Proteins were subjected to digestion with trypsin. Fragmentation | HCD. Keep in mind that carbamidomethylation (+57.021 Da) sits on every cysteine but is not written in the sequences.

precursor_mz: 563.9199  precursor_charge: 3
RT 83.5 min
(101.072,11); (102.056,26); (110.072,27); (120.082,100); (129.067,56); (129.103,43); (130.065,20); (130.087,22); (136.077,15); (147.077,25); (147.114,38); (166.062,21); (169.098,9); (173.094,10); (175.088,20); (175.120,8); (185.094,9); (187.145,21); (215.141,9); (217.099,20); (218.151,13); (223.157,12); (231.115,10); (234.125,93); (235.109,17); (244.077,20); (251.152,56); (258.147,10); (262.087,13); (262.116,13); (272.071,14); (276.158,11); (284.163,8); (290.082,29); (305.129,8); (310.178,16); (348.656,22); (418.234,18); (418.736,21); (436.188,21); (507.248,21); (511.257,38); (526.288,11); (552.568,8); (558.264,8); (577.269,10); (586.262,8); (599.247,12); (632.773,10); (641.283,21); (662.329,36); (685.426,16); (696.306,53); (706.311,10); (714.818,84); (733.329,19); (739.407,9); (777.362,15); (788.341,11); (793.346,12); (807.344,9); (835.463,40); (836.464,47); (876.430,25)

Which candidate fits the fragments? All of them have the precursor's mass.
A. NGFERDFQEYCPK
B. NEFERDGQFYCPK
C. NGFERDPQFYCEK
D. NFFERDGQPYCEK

Candidate D. Tally of matched b and y ions: 4 for A, 2 for B, 5 for C and 10 for D.

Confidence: very high
Peak labels: imm. Q = 101.072 | imm. E = 102.056 | imm. F = 120.082 | y1-H2O = 129.103 | y1-NH3 = 130.087 | imm. Y = 136.077 | y1 = 147.114 | a2 = 234.125 | y2-H2O = 258.147 | b2 = 262.116 | y2 = 276.158 | y5 2+ = 348.656 | y3 = 436.188 | y4 = 599.247 | y10-NH3 2+ = 632.773 | y10 2+ = 641.283 | y5 = 696.306 | y11-NH3 2+ = 706.311 | y11 2+ = 714.818 | y12 2+ = 788.341 | y6-NH3 = 807.344